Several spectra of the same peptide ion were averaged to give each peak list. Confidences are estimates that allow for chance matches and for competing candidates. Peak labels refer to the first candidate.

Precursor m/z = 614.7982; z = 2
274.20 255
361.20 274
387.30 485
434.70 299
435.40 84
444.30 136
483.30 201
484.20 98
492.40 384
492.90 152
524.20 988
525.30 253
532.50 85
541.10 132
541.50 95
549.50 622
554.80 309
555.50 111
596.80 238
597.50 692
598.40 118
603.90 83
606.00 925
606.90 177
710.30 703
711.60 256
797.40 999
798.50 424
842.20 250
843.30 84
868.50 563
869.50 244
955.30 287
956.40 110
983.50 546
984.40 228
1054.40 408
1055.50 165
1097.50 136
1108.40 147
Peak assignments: 274.20 [y2 +VR], 387.30 [y3 +L], 524.20 [y4 +H], 710.30 [y5 +W], 797.40 [y6 +S], 868.50 [y7 +A], 434.70 [y7++], 983.50 [y8 +D], 492.40 [y8++], 1097.50 [y9 +N], 549.50 [y9++], 361.20 [b3 +MND], 842.20 [b7], 955.30 [b8 +L], 1054.40 [b9 +V], 606.00 [precursor-H2O++], 525.30 [y4 isotope], 798.50 [y6 isotope], 843.30 [b7 isotope], 869.50 [y7 isotope], 956.40 [b8 isotope], 984.40 [y8 isotope], 1055.50 [b9 isotope]
Shortlist:
#1 MNDASWHLVR, 99%
PTMs: none
Intensity explained: 76%
Backbone bonds with an ion: 9 of 9
Protein's organism: Escherichia coli

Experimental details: The biological source of the sample is Escherichia coli. The method of fragmentation was CID. MS2 resolution: low (0.5 m/z tolerance).